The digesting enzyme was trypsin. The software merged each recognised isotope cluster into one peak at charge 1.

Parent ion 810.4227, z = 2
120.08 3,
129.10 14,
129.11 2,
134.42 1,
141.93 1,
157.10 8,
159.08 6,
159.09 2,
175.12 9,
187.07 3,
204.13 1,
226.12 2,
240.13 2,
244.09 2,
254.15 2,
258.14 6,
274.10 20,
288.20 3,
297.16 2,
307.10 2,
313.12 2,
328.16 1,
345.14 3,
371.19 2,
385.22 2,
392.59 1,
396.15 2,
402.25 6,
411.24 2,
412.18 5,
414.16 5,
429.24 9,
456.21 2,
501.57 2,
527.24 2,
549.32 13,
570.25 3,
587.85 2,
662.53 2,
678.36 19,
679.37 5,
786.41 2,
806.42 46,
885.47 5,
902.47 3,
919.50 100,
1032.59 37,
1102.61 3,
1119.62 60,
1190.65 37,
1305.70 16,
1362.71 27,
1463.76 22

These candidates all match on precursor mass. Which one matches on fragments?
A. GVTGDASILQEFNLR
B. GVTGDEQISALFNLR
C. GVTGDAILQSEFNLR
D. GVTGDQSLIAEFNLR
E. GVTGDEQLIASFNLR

A

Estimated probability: 0.99
Peak labels: F immonium (120.08); a2+ (129.10); R immonium (129.11); b2+ (157.10); TG internal (159.08); y1+ (175.12); DA internal (187.07); b3-H2O+ (240.13); GDA internal (244.09); b3+ (258.14); TGD internal (274.10); y2+ (288.20); b4-H2O+ (297.16); TGDA internal (345.14); y3-NH3+ (385.22); y3+ (402.25); b5-H2O+ (412.18); y4+ (549.32); b7-H2O+ (570.25); y5+ (678.36); y6+ (806.42); y7-NH3+ (902.47); y7+ (919.50); y8+ (1032.59); y9+ (1119.62); y10+ (1190.65); y11+ (1305.70); y12+ (1362.71); y13+ (1463.76)